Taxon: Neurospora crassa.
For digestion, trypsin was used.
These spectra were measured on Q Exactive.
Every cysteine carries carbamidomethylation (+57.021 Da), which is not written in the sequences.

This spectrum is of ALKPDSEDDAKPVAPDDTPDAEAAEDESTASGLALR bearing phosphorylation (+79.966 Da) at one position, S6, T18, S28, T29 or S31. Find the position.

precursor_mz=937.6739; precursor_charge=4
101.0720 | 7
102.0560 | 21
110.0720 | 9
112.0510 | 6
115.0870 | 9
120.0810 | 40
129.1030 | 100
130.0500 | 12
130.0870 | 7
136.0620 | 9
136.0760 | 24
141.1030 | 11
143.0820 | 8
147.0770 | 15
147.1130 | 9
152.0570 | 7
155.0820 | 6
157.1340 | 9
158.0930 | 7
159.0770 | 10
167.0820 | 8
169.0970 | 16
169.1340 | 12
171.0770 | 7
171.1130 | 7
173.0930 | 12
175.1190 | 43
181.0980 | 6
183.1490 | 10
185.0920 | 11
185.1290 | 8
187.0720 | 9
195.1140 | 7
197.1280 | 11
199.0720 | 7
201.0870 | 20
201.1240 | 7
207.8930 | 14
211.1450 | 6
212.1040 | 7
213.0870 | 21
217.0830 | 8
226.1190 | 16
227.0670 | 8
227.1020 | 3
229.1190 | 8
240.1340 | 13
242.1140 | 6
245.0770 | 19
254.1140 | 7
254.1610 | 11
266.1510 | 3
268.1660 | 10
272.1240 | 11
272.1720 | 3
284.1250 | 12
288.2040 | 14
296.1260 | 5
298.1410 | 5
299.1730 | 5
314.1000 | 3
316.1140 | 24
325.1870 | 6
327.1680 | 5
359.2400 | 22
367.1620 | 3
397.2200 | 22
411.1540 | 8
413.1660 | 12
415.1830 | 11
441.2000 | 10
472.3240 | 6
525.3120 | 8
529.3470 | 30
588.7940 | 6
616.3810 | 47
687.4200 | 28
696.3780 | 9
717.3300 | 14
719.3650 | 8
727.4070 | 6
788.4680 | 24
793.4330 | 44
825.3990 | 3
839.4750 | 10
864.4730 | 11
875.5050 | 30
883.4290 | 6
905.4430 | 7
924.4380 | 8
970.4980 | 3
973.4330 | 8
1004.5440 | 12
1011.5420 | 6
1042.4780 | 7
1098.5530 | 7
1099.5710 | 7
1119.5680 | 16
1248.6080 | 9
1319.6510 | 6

ALKPDSEDDAKPVAPDDT[+79.9663]PDAEAAEDESTASGLALR, modified at T18. Supporting ion data: y9 at 875.5050, y10 at 1004.5440 and y11 at 1119.5680. Fit: T18, not S28. y8 at 788.4680, y9 at 875.5050 and y11 at 1119.5680 will fit T18 but will not fit T29. Looking at b14²⁺ at 719.3650, b16²⁺ at 825.3990 and b10 at 1042.4780, the match is with T18, not with S6.

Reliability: good, 95%
Ions assigned:
175.1190,y1 +R
288.2040,y2 +L
359.2400,y3 +A
472.3240,y4 +L
529.3470,y5 +G
616.3810,y6 +S
687.4200,y7 +A
788.4680,y8 +T
875.5050,y9 +S
1004.5440,y10 +E
1119.5680,y11 +D
1248.6080,y12 +E
1319.6510,y13 +A
185.1290,b2 +AL
525.3120,b5 +KPD
1042.4780,b10
719.3650,b14²⁺
825.3990,b16²⁺ +PD
973.4330,b18²⁺ +DT[+79.9663]
158.0930,y1-NH3
197.1280,b4-NH3²⁺
924.4380,b18-H3PO4²⁺
157.1340,a2
254.1140,AEA-H2O internal
268.1660,PVA internal
272.1240,AEA internal
284.1250,APD internal
316.1140,DAE internal
413.1660,PDAE internal
102.0560,imm. E